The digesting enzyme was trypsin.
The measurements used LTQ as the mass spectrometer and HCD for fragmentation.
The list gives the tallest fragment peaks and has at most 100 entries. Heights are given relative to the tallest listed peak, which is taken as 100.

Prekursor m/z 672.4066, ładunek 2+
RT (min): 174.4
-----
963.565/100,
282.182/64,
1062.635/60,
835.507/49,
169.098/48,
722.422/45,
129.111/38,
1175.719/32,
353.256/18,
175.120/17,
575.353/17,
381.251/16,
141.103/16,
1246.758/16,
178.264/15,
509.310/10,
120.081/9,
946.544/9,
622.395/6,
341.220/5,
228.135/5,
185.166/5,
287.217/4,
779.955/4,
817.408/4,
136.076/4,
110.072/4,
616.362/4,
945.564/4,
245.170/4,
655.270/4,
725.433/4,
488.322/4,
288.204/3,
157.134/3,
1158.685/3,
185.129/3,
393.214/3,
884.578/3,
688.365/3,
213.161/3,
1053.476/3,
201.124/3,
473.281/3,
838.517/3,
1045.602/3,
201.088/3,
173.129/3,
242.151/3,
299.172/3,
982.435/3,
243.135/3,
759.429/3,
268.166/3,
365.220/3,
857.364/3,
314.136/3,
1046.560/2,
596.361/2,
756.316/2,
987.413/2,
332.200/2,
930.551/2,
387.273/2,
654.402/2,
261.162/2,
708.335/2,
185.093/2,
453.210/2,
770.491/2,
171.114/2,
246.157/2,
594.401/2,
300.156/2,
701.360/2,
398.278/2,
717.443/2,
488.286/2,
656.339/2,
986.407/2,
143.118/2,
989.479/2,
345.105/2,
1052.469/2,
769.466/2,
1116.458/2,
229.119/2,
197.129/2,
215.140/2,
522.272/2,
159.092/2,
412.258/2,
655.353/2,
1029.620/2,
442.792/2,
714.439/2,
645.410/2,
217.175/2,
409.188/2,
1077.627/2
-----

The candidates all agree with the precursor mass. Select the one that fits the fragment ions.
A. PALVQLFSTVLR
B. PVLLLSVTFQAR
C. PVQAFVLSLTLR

Choice A (PALVQLFSTVLR).

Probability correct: 0.99
Matched peaks: 175.120 y1, 288.204 y2, 387.273 y3, 488.322 y4, 575.353 y5, 722.422 y6, 835.507 y7, 963.565 y8, 1062.635 y9, 1175.719 y10, 1246.758 y11, 169.098 b2, 282.182 b3, 381.251 b4, 509.310 b5, 622.395 b6, 769.466 b7, 945.564 y8-H2O, 946.544 y8-NH3, 473.281 y8-H2O++, 1045.602 y9-NH3, 1158.685 y10-NH3, 141.103 a2, 353.256 a4, 594.401 a6, 157.134 int. AL-CO, 173.129 int. TV-CO, 185.129 int. AL, 185.166 int. LV-CO, 201.124 int. TV, 213.161 int. LV, 228.135 int. VQ, 242.151 int. QL, 261.162 int. LF, 341.220 int. LVQ, 412.258 int. ALVQ, 488.286 int. VQLF, 120.081 Imm-F